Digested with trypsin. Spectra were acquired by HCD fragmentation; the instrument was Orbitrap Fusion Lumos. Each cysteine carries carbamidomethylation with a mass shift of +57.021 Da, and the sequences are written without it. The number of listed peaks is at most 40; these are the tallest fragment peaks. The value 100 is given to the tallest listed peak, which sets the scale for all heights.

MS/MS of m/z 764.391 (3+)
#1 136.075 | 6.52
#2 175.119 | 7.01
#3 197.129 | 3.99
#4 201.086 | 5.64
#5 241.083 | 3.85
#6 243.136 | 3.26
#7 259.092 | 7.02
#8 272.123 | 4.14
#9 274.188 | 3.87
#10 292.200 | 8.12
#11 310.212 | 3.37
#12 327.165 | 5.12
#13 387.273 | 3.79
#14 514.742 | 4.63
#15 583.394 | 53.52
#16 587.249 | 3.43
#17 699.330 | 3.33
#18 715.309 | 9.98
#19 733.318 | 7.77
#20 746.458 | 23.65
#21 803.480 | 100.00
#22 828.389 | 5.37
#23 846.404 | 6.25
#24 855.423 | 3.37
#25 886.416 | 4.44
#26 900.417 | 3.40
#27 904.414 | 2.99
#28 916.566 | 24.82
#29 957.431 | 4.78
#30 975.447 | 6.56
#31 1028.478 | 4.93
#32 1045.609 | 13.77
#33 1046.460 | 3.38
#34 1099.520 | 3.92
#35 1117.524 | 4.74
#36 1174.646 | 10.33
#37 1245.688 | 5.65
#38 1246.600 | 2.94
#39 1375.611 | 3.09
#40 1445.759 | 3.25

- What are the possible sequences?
  1. AATTMEGAIEAAEELGYPVLVR (confident)

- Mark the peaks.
  175.12 is y1 +R | 274.19 is y2 +V | 387.27 is y3 +L | 583.39 is y5 +PV | 292.20 is y5++ | 746.46 is y6 +Y | 803.48 is y7 +G | 916.57 is y8 +L | 1045.61 is y9 +E | 1174.65 is y10 +E | 1245.69 is y11 +A | 1445.76 is y13 +EA | 733.32 is b8 | 846.40 is b9 +I | 975.45 is b10 +E | 1117.52 is b12 +AA | 1375.61 is b14 +EE | 327.17 is b4-H2O | 587.25 is b6-H2O | 715.31 is b8-H2O | 828.39 is b9-H2O | 957.43 is b10-H2O | 1028.48 is b11-H2O | 1099.52 is b12-H2O | 197.13 is int. PV | 201.09 is int. EA | 241.08 is int. EE-H2O | 243.14 is int. IE | 259.09 is int. EE | 272.12 is int. EAA | 310.21 is int. PVL | 136.08 is Imm-Y

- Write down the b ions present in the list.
  b8, b9, b10, b12 and b14.